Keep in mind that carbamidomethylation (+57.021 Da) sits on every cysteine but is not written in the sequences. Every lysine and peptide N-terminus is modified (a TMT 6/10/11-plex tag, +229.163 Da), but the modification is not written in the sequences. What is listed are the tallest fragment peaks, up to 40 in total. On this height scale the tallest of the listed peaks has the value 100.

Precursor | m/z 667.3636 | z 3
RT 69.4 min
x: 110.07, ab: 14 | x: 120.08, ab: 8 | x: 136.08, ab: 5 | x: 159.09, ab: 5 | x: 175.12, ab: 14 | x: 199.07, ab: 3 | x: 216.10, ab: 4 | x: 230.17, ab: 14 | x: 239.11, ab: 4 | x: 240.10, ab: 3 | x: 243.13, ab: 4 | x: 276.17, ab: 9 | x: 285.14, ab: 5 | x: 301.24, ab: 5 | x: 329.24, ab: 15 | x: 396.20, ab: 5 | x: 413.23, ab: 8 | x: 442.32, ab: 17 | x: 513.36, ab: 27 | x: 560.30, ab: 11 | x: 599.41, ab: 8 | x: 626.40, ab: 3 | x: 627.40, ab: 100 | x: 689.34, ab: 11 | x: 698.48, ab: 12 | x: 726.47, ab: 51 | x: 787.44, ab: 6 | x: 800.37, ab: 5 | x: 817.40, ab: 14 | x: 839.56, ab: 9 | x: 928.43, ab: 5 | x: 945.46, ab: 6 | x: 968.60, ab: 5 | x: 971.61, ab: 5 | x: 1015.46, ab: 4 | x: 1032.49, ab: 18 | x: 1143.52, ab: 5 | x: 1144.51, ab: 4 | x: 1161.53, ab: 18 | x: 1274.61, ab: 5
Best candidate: VIANVLESQQEFHTR
Assignment confidence: near certain
Modifications: only the fixed ones
Chemical formula: C85[13C]4H143N24[15N]O27
Intensity explained: 94%
Cleavages seen: 14 of 14
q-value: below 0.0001
Organism: Drosophila melanogaster
Observed mass: 1999.069 Da
Annotation:
x: 110.07, ab: 14, ann: immonium H | x: 120.08, ab: 8, ann: immonium F | x: 136.08, ab: 5, ann: unassigned | x: 159.09, ab: 5, ann: unassigned | x: 175.12, ab: 14, ann: y1 | x: 199.07, ab: 3, ann: unassigned | x: 216.10, ab: 4, ann: int. SQ | x: 230.17, ab: 14, ann: tag ion | x: 239.11, ab: 4, ann: int. HT | x: 240.10, ab: 3, ann: unassigned | x: 243.13, ab: 4, ann: int. LE | x: 276.17, ab: 9, ann: y2 | x: 285.14, ab: 5, ann: int. FH | x: 301.24, ab: 5, ann: a1 | x: 329.24, ab: 15, ann: b1 | x: 396.20, ab: 5, ann: y3-NH3 | x: 413.23, ab: 8, ann: y3 | x: 442.32, ab: 17, ann: b2 | x: 513.36, ab: 27, ann: b3 | x: 560.30, ab: 11, ann: y4 | x: 599.41, ab: 8, ann: a4 | x: 626.40, ab: 3, ann: unassigned | x: 627.40, ab: 100, ann: b4 | x: 689.34, ab: 11, ann: y5 | x: 698.48, ab: 12, ann: a5 | x: 726.47, ab: 51, ann: b5 | x: 787.44, ab: 6, ann: unassigned | x: 800.37, ab: 5, ann: y6-NH3 | x: 817.40, ab: 14, ann: y6 | x: 839.56, ab: 9, ann: b6 | x: 928.43, ab: 5, ann: y7-NH3 | x: 945.46, ab: 6, ann: y7 | x: 968.60, ab: 5, ann: b7 | x: 971.61, ab: 5, ann: unassigned | x: 1015.46, ab: 4, ann: y8-NH3 | x: 1032.49, ab: 18, ann: y8 | x: 1143.52, ab: 5, ann: y9-H2O | x: 1144.51, ab: 4, ann: y9-NH3 | x: 1161.53, ab: 18, ann: y9 | x: 1274.61, ab: 5, ann: y10

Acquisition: Material from Drosophila melanogaster was analysed. Conditions of this sample: extract: iPOND streptavidin pull-down of EdU-labelled nascent chromatin; multiplexed conditions: EdU pulse and thymidine chase replicates. Proteins were cut into peptides with trypsin. Spectra were acquired by HCD fragmentation.